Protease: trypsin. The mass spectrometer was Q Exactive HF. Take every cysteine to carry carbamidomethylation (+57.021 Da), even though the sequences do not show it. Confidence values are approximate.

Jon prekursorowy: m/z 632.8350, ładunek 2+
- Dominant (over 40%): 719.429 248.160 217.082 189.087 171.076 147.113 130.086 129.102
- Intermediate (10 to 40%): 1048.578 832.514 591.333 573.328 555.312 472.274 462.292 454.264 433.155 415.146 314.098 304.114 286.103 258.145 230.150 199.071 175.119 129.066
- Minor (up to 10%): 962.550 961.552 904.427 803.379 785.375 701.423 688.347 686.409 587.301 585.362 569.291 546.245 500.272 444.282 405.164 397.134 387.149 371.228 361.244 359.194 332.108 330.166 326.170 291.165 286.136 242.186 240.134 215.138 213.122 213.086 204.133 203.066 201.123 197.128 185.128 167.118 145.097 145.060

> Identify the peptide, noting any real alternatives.
TDSEIKETLTK [0.99]

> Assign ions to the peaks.
129.10: y1-H2O+
130.09: y1-NH3+
147.11: y1+
189.09: a2+
197.13: TL-H2O internal
199.07: b2-H2O+
203.07: DS internal
215.14: TL internal
217.08: b2+
230.15: y2-H2O+
240.13: KE-H2O internal
242.19: IK internal
248.16: y2+
258.15: KE internal
286.10: b3-H2O+
304.11: b3+
314.10: DSE-H2O internal
330.17: SEI internal
332.11: DSE internal
359.19: KET internal
361.24: y3+
371.23: EIK internal
405.16: a4+
415.15: b4-H2O+
433.16: b4+
444.28: y4-H2O+
462.29: y4+
472.27: y8-H2O++
500.27: EIKE internal
546.25: b5+
573.33: y5-H2O+
591.33: y5+
701.42: y6-H2O+
719.43: y6+
803.38: b7+
832.51: y7+
904.43: b8+
961.55: y8+
962.55: y8+ iso1

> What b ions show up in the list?
b2, b3, b4, b5, b7 and b8.

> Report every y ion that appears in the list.
y1, y2, y3, y4, y5, y6, y7 and y8.

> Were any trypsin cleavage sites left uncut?
1, namely after K6.